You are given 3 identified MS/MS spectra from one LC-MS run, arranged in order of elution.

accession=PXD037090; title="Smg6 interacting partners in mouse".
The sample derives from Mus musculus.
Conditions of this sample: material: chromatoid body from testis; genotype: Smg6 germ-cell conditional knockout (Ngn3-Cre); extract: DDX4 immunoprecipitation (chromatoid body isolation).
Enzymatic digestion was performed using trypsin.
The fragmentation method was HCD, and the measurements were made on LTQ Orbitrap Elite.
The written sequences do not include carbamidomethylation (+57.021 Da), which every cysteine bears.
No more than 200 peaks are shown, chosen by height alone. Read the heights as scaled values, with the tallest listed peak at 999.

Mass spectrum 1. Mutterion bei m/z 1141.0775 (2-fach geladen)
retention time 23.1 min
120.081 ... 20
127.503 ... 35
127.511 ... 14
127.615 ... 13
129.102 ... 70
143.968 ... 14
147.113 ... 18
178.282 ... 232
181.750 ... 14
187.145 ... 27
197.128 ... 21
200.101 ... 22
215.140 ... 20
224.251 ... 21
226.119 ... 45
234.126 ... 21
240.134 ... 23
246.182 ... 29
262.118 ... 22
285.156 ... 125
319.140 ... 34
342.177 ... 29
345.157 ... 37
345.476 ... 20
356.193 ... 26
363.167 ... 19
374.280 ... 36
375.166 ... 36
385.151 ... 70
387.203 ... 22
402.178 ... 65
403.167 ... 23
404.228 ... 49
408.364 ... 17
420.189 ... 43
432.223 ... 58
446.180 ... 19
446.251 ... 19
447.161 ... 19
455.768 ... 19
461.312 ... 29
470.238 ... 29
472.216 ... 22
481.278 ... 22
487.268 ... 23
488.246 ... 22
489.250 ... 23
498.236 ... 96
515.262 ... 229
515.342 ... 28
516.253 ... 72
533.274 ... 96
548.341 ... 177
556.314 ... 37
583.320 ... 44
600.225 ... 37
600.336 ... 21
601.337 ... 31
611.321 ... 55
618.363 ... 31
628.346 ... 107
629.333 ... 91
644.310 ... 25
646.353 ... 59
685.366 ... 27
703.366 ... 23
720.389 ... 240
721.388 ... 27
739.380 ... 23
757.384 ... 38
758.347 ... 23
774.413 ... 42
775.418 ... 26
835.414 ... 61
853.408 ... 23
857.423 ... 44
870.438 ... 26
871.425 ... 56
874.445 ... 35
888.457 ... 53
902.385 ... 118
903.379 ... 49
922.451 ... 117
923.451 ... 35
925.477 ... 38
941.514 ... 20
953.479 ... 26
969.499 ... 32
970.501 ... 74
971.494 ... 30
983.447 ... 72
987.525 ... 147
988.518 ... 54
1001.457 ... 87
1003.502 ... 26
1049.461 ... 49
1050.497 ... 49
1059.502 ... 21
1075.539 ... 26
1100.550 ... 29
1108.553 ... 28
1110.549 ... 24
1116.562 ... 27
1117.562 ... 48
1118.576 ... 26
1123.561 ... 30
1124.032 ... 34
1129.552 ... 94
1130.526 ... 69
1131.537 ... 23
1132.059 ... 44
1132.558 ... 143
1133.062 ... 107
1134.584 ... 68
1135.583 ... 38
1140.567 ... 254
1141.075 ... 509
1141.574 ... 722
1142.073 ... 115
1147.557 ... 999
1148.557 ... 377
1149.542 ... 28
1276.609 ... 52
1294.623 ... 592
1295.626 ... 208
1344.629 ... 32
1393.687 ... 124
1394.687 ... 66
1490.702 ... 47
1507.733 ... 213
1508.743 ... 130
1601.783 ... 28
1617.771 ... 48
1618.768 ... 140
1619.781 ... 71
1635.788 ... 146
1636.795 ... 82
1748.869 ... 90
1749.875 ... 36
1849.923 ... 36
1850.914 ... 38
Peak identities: 147.113 = y1 +K, 246.182 = y2 +V, 374.280 = y3 +K, 461.312 = y4 +S, 548.341 = y5 +S, 720.389 = y7 +GD, 835.414 = y8 +D, 922.451 = y9 +S, 1050.497 = y10 +Q, 1147.557 = y11 +P, 1294.623 = y12 +F, 1393.687 = y13 +V, 1507.733 = y14 +N, 1635.788 = y15 +Q, 1748.869 = y16 +I, 1849.923 = y17 +T, 925.477 = y17 2+, 285.156 = b3 +IGN, 432.223 = b4 +F, 533.274 = b5 +T, 646.353 = b6 +I, 774.413 = b7 +Q, 888.457 = b8 +N, 987.525 = b9 +V, 1134.584 = b10 +F, 1618.768 = b15, 129.102 = y1-H2O, 703.366 = y7-NH3, 1129.552 = y11-H2O, 1130.526 = y11-NH3, 1276.609 = y12-H2O, 1490.702 = y14-NH3, 1617.771 = y15-H2O, 1075.539 = y20-H2O 2+, 515.262 = b5-H2O, 516.253 = b5-NH3, 628.346 = b6-H2O, 629.333 = b6-NH3, 757.384 = b7-NH3, 870.438 = b8-H2O, 871.425 = b8-NH3, 969.499 = b9-H2O, 970.501 = b9-NH3, 1116.562 = b10-H2O, 1117.562 = b10-NH3, 1601.783 = b15-NH3, 1059.502 = b20-NH3 2+, 404.228 = a4, 618.363 = a6, 1132.059 = parent-H2O 2+, 1132.558 = parent-NH3 2+, 1141.075 = parent 2+, 187.145 = internal TI-CO, 197.128 = internal TI-H2O, 215.140 = internal TI, 226.119 = internal PQ, 234.126 = internal NF-CO, 262.118 = internal NF, 319.140 = internal GNF, 342.177 = internal QNV, 345.157 = internal NFT-H2O, 356.193 = internal IQN, 363.167 = internal NFT, 420.189 = internal GNFT, 600.225 = internal PQSDGD, 120.081 = Imm-F, 721.388 = y7 13C, 775.418 = b7 13C, 923.451 = y9 13C, 1131.537 = y11-NH3 13C, 1133.062 = parent-NH3 2+ 13C, 1135.583 = b10 13C, 1141.574 = parent 2+ 13C, 1142.073 = parent 2+ 13C2, 1148.557 = y11 13C, 1295.626 = y12 13C, 1394.687 = y13 13C, 1508.743 = y14 13C, 1619.781 = b15 13C, 1636.795 = y15 13C, 1749.875 = y16 13C, 1850.914 = y17 13C
ID: IGNFTIQNVFPQSDGDSSKVK
ID confidence: secure, 99%
Modified residues: none; Protein: Heat shock 70 kDa protein 4L (Hspa4l, P48722); Organism: Mus musculus; Observed mass: 2280.140 Da

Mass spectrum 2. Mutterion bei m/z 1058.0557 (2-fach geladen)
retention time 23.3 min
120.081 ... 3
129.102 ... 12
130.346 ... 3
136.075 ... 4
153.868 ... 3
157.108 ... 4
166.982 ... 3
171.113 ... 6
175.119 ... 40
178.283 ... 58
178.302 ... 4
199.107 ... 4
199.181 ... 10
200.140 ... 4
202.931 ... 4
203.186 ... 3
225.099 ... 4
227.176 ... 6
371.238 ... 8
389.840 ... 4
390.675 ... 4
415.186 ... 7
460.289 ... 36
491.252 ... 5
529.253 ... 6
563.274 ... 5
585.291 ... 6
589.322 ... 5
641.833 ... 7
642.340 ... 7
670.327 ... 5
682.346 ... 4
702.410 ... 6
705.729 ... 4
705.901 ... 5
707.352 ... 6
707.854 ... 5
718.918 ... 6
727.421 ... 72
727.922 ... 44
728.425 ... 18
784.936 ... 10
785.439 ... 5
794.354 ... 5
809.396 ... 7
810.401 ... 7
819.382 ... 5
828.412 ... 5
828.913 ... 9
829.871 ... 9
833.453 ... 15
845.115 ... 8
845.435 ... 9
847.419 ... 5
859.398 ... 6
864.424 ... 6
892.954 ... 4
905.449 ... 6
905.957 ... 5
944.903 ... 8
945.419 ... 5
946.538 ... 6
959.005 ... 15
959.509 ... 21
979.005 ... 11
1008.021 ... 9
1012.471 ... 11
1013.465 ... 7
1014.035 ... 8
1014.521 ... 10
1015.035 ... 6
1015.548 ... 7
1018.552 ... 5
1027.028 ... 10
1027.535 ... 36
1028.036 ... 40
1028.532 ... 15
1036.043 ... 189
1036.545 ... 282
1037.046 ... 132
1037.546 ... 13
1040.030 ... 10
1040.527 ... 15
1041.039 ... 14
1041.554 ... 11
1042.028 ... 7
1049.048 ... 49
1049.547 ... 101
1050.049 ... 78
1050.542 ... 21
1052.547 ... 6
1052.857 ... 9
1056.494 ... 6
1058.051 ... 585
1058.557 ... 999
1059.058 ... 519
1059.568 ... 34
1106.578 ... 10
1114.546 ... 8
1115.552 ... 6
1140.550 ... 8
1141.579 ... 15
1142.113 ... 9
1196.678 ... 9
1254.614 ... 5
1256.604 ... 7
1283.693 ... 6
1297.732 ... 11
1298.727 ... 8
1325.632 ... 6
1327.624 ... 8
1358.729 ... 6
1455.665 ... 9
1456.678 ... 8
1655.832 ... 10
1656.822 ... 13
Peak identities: 175.119 = y1 +R, 460.289 = y4 +ATI, 589.322 = y5 +E, 702.410 = y6 +L, 833.453 = y7 +M, 946.538 = y8 +L, 1196.678 = y10 +HL, 1297.732 = y11 +T, 727.421 = y12 2+ +R, 784.936 = y13 2+ +D, 959.005 = y16 2+ +SFN, 199.107 = b2 +TP, 585.291 = b10 2+, 641.833 = b11 2+ +L, 707.352 = b12 2+ +M, 1655.832 = b14 +LE, 828.412 = b14 2+, 157.108 = y1-H2O, 371.238 = y3-H2O, 718.918 = y12-NH3 2+, 905.449 = b16-H2O 2+, 171.113 = a2, 1049.048 = parent-H2O 2+, 1049.547 = parent-NH3 2+, 1058.051 = parent 2+, 120.081 = Imm-F, 642.340 = b11 2+ 13C, 707.854 = b12 2+ 13C, 727.922 = y12 2+ 13C, 728.425 = y12 2+ 13C2, 785.439 = y13 2+ 13C, 828.913 = b14 2+ 13C, 905.957 = b16-H2O 2+ 13C, 959.509 = y16 2+ 13C, 1050.049 = parent-NH3 2+ 13C, 1050.542 = parent-NH3 2+ 13C2, 1058.557 = parent 2+ 13C, 1059.058 = parent 2+ 13C2, 1059.568 = parent 2+ 13C3, 1298.727 = y11 13C, 1656.822 = b14 13C
ID: TPSFNDRTHLLMLEATIR
ID confidence: secure, 99%
Modified residues: none; Protein: Steroid 17-alpha-hydroxylase/17,20 lyase (Cyp17a1, P27786); Organism: Mus musculus; Observed mass: 2114.097 Da

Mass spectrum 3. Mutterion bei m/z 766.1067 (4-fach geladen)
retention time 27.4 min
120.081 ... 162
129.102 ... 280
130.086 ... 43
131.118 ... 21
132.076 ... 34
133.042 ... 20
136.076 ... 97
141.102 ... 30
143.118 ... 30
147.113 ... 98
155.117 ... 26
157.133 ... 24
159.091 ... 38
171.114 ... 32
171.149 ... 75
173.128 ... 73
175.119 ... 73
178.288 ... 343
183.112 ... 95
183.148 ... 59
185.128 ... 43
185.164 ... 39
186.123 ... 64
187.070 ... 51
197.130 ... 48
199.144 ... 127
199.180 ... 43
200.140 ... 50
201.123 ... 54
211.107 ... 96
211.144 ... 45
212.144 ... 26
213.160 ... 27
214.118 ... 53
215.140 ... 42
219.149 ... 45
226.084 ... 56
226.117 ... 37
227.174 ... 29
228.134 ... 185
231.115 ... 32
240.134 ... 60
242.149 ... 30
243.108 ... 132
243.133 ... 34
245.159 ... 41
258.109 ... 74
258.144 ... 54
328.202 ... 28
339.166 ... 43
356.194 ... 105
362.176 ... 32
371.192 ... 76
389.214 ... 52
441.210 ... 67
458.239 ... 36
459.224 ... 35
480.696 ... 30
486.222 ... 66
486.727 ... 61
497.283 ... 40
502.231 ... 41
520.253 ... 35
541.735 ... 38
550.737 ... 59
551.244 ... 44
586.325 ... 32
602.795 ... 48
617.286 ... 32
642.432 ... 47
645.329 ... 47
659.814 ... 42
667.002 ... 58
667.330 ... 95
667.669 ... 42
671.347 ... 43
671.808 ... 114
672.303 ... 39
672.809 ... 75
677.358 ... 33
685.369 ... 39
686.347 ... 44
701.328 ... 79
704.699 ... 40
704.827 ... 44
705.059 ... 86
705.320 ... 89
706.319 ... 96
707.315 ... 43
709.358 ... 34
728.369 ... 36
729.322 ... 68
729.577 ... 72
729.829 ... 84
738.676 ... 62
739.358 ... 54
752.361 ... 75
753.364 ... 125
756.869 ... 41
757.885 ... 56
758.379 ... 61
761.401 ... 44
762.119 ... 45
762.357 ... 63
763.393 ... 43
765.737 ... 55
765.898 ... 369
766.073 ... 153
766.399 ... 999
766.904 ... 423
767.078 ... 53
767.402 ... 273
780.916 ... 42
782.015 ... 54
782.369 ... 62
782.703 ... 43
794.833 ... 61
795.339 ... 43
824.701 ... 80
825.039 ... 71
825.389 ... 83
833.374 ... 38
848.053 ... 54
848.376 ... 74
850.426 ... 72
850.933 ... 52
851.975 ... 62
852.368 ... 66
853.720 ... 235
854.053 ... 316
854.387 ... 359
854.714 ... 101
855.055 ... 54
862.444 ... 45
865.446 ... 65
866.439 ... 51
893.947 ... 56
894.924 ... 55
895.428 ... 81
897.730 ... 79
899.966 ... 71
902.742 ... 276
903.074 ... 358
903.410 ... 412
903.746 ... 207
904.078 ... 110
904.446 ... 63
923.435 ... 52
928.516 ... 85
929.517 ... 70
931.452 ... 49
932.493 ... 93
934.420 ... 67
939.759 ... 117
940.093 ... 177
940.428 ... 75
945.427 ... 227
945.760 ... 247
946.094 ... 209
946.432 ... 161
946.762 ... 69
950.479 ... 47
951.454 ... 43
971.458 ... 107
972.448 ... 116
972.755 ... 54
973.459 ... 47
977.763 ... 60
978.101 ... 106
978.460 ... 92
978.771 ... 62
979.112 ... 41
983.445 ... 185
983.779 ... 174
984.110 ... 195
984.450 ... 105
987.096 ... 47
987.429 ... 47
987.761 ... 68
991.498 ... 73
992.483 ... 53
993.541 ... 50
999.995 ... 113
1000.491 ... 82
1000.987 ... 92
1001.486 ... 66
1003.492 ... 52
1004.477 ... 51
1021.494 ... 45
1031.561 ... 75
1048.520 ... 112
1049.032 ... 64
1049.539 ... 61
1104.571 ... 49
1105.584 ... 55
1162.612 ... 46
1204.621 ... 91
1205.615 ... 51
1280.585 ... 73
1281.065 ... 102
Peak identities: 147.113 = y1 +K, 389.214 = y3 +NQ, 520.253 = y4 +M, 706.319 = y6 +GE, 486.222 = y8 2+ +HQ, 550.737 = y9 2+ +E, 671.808 = y11 2+ +LE, 729.322 = y12 2+ +D, 794.833 = y13 2+ +M, 738.676 = y18 3+, 824.701 = y20 3+ +EE, 853.720 = y21 3+ +S, 902.742 = y22 3+ +F, 945.427 = y23 3+ +Q, 983.445 = y24 3+ +N, 228.134 = b2 +IN, 356.194 = b3 +Q, 848.376 = b7, 848.053 = b21 3+, 972.448 = b24 3+ +MNQ, 129.102 = y1-H2O, 130.086 = y1-NH3, 258.144 = y2-NH3, 541.735 = y9-H2O 2+, 211.107 = b2-NH3, 339.166 = b3-NH3, 701.328 = b6-H2O, 671.347 = b11-NH3 2+, 728.369 = b12-H2O 2+, 200.140 = a2, 328.202 = a3, 120.081 = Imm-F, 486.727 = y8 2+ 13C, 551.244 = y9 2+ 13C, 729.829 = y12 2+ 13C, 795.339 = y13 2+ 13C, 825.039 = y20 3+ 13C, 854.053 = y21 3+ 13C, 854.387 = y21 3+ 13C2, 854.714 = y21 3+ 13C3, 903.074 = y22 3+ 13C, 903.410 = y22 3+ 13C2, 903.746 = y22 3+ 13C3, 945.760 = y23 3+ 13C, 946.094 = y23 3+ 13C2, 946.432 = y23 3+ 13C3, 983.779 = y24 3+ 13C, 984.110 = y24 3+ 13C2, 984.450 = y24 3+ 13C3
ID: INQFSEEIRQLDMDLEEHQGEMNQK
ID confidence: secure, 99%
Modified residues: none; Protein: Intraflagellar transport protein 74 homolog (Ift74, Q8BKE9); Organism: Mus musculus; Observed mass: 3060.398 Da